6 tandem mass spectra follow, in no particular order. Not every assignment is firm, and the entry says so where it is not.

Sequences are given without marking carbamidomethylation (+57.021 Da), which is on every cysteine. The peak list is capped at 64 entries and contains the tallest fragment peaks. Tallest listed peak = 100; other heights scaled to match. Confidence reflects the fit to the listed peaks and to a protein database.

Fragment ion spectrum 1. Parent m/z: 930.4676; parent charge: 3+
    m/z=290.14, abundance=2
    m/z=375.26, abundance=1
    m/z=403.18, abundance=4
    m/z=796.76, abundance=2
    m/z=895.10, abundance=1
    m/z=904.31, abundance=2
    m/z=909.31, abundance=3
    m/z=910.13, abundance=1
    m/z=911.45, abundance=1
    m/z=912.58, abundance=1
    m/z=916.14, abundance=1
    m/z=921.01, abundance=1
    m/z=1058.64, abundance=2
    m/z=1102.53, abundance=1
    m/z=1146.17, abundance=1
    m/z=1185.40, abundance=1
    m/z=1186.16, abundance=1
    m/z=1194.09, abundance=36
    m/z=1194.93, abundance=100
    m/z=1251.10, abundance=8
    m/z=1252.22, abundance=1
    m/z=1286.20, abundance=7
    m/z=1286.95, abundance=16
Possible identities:
  AM[+15.9949]ALPSSGEGLAFFTFPNIDSPTKFK (60%)
Marked peaks: 1194.09 = y22²⁺, 1251.10 = y23²⁺, 1286.20 = y24²⁺, 403.18 = b4, 290.14 = b3

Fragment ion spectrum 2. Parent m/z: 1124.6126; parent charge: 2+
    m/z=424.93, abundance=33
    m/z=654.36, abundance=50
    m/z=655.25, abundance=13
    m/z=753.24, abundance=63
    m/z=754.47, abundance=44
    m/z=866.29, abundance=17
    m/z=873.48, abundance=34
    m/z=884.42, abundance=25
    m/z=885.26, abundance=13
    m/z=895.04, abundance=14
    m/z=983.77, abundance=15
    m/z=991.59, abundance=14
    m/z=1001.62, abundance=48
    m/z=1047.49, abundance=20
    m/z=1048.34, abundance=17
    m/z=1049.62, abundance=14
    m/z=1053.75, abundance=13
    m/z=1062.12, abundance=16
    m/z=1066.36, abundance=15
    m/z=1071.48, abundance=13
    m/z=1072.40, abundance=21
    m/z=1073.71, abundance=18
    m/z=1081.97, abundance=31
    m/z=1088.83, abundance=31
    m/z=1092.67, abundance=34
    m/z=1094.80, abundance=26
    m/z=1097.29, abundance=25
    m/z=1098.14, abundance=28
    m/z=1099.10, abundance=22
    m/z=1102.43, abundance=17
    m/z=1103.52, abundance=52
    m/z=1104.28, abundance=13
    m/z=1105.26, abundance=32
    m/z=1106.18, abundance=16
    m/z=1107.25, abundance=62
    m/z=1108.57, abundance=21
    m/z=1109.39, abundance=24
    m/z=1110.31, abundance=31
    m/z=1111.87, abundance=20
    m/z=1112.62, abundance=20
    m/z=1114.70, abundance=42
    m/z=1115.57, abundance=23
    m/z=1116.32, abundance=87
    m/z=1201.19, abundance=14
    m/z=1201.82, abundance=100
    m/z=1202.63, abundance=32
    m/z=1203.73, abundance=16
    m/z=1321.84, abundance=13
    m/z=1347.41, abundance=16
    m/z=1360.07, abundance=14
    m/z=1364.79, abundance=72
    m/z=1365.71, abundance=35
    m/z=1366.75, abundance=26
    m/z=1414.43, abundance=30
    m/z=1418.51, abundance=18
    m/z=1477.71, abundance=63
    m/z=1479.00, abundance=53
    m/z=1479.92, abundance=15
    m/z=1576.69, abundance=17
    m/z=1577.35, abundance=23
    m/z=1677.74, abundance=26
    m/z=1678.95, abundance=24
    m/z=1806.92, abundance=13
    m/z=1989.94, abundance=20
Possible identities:
  [+42.0106]-SVTLQTVLYSLQEEQARLK (90%)
Precursor error: -0.2 ppm
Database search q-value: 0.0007
Marked peaks: 1201.82 = y10, 1364.79 = y11, 1477.71 = y12, 654.36 = b6-H2O, 1001.62 = y8, 1114.70 = y9, 1365.71 = y11 isotope, 873.48 = y7, 1202.63 = y10 isotope, 1115.57 = y9 isotope, 655.25 = b6-H2O isotope

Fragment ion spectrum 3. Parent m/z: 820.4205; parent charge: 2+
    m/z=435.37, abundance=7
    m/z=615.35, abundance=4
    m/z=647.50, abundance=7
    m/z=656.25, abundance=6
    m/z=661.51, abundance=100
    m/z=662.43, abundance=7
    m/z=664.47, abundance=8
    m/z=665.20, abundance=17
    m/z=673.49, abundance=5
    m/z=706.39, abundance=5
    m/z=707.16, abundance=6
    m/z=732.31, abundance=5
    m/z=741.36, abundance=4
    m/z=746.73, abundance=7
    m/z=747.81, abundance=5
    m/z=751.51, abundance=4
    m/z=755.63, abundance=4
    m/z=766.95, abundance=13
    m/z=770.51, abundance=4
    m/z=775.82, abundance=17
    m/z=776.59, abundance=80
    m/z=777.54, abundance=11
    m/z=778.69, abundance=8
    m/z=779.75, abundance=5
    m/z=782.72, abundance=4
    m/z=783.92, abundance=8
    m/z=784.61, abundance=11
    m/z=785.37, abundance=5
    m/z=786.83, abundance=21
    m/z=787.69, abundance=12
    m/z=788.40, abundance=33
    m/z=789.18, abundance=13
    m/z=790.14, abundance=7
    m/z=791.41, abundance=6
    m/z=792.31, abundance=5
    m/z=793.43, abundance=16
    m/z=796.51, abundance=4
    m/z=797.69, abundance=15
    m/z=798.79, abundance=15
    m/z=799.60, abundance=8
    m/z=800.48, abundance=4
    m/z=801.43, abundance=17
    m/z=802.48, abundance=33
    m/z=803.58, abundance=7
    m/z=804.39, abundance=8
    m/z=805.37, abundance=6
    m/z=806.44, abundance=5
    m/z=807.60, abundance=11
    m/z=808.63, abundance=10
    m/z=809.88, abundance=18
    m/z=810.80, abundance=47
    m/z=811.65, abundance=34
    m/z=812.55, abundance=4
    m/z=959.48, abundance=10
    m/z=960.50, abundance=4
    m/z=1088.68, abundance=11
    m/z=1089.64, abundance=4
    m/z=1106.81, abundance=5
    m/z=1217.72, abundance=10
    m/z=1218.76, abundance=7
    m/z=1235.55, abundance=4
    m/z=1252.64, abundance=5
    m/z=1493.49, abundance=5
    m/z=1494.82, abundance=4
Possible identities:
  FFQEENTENLKLK (90%)
Precursor error: +0.7 ppm
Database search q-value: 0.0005
Marked peaks: 1088.68 = y9, 1217.72 = y10, 959.48 = y8, 1218.76 = y10 isotope, 673.49 = y11²⁺, 1252.64 = b10, 615.35 = y5, 1235.55 = b10-NH3, 1089.64 = y9 isotope, 960.50 = y8 isotope

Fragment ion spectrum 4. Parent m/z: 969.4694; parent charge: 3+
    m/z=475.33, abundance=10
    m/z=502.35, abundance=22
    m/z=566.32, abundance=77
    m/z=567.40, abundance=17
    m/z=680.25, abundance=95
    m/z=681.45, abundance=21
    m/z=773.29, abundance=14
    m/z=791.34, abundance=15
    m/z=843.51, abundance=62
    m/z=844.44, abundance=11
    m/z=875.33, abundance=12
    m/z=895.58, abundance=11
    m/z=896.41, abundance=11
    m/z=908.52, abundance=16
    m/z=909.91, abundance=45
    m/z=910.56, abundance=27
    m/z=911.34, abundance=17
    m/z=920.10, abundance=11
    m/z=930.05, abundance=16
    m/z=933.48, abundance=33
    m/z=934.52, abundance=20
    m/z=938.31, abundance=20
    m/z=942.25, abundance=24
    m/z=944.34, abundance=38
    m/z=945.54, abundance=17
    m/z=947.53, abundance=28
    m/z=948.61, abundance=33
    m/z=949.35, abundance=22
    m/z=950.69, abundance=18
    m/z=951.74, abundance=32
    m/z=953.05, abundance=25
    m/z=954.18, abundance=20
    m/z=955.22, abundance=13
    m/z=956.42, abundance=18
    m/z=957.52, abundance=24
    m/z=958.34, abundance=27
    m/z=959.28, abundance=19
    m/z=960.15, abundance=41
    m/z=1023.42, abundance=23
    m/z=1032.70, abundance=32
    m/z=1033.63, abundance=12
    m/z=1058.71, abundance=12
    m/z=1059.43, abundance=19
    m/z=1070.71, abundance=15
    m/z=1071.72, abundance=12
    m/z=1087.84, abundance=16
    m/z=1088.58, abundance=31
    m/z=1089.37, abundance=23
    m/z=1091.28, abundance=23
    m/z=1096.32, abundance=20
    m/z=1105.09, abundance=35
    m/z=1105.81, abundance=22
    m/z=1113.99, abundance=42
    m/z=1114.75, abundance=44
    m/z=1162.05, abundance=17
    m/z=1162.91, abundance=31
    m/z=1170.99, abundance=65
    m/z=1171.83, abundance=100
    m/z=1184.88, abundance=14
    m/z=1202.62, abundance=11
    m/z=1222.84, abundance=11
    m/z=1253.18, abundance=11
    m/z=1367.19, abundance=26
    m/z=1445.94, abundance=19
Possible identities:
  EKYAIGEPTVPSTLAEEFTYNPFM[+15.9949]R (90%)
Precursor error: +0.7 ppm
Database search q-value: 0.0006
Marked peaks: 680.25 = y5, 566.32 = y4, 1170.99 = b21²⁺, 843.51 = y6, 909.91 = y15²⁺, 1113.99 = b20²⁺, 944.34 = y7, 1105.09 = b20-H2O²⁺, 1032.70 = b19²⁺, 1088.58 = b10, 681.45 = y5 isotope, 567.40 = y4 isotope, 1162.05 = b21-H2O²⁺, 945.54 = y7 isotope, 908.52 = b17²⁺, 791.34 = b7, 1058.71 = y18²⁺, 1202.62 = y9-H2O, 844.44 = y6 isotope, 475.33 = b4-NH3

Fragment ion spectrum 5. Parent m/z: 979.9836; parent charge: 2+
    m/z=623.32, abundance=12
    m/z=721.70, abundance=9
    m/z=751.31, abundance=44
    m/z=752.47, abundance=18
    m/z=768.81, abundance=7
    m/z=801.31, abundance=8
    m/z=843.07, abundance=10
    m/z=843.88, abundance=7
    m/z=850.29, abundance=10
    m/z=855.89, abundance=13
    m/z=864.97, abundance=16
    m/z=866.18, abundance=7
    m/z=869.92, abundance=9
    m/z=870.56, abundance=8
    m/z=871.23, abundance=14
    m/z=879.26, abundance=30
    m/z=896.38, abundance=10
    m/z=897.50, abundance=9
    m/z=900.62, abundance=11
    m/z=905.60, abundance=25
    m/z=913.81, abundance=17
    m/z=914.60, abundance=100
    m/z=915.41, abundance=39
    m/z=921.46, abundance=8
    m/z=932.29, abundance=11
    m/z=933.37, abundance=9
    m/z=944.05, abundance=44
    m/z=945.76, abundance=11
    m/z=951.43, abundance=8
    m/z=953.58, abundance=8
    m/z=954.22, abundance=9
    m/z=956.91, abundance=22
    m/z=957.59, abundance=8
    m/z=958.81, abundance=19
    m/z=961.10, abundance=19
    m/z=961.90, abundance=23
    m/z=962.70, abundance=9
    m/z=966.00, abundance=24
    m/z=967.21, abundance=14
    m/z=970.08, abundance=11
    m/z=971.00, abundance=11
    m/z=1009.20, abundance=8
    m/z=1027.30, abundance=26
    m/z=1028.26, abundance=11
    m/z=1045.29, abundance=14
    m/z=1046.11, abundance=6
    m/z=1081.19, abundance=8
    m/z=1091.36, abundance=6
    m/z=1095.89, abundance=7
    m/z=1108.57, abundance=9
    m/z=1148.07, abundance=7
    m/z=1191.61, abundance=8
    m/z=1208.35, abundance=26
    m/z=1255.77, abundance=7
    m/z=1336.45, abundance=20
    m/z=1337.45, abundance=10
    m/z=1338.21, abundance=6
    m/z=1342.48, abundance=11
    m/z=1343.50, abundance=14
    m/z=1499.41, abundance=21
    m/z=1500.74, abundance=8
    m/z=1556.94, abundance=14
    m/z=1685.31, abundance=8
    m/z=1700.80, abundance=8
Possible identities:
  VESSDVSDLLYKYGEAAL (99%)
Precursor error: +0.3 ppm
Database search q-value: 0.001
Marked peaks: 914.60 = y8 or b17²⁺, 751.31 = y7, 1208.35 = b11, 1027.30 = y9 or b10-H2O, 1499.41 = b13, 1336.45 = b12, 752.47 = y7 isotope, 1045.29 = b10, 623.32 = y6, 971.00 = prec-H2O²⁺, 932.29 = b9, 1342.48 = y12, 1337.45 = b12 isotope, 896.38 = y8-H2O, 801.31 = b8-H2O, 921.46 = y17-H2O²⁺, 1046.11 = b10 isotope

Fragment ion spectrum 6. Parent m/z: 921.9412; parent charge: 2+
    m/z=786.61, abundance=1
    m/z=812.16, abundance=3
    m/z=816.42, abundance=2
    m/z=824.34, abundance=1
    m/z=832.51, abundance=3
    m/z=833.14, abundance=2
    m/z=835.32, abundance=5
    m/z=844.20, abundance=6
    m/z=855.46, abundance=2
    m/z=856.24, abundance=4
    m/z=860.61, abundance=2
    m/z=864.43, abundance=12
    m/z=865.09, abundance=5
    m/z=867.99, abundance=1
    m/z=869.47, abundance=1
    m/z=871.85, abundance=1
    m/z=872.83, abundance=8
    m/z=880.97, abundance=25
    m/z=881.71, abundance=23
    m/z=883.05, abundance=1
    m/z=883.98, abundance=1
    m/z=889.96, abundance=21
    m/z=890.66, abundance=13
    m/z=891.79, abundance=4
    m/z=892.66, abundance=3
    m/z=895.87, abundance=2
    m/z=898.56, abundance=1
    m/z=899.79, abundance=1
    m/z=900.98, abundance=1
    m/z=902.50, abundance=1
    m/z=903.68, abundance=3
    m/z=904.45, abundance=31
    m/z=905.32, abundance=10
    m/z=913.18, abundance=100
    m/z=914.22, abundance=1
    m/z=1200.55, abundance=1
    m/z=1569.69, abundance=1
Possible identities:
  DRLEEVREHM[+15.9949]EEVR (99%)
Precursor error: -0.6 ppm
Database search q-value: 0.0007
Marked peaks: 913.18 = prec-H2O²⁺, 864.43 = y13²⁺

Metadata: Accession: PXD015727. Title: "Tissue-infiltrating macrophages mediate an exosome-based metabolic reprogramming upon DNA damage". Species: Mus musculus. The enzyme used for digestion was trypsin. The peptides were measured on LTQ Orbitrap. Fragment tolerance: 0.5 m/z.